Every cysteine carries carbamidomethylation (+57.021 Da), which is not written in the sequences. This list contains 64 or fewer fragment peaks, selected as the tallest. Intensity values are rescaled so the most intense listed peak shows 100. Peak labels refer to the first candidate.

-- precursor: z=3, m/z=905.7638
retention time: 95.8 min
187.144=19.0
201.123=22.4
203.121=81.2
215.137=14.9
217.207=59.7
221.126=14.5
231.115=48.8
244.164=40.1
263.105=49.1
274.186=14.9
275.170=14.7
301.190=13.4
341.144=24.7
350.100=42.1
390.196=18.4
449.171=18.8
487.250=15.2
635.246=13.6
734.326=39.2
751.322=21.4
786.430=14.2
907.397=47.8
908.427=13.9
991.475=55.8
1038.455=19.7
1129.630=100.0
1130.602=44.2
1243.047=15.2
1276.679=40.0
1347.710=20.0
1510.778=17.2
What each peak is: 1129.630 [y10+] | 1276.679 [y11+] | 1347.710 [y12+] | 1510.778 [y13+] | 991.475 [y17++] | 635.246 [b5+] | 734.326 [b6+] | 341.144 [int PDQ]
Candidate: VM[Oxidation]ADW[Oxidation]VPDQMYAFPEKEVVTATR
Match probability: 50%
Competing matches: VM[Oxidation]ADWVPDQM[Oxidation]YAFPEKEVVTATR (confidence 35%); something else (confidence 15%)
Positional isomers that this scan does not fully resolve.
Protein: Glucosyltransferase-I (gtfB, P08987)
Residues: 926-948

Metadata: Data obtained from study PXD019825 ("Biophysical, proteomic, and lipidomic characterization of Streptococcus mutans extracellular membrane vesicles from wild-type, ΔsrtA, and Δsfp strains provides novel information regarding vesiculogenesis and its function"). The biological material was derived from Streptococcus mutans serotype C. Conditions of this sample: material: cytoplasmic membrane; medium: Terleckyj defined medium; genotype: sfp deletion. Digest: trypsin. The spectra were recorded on Q Exactive HF.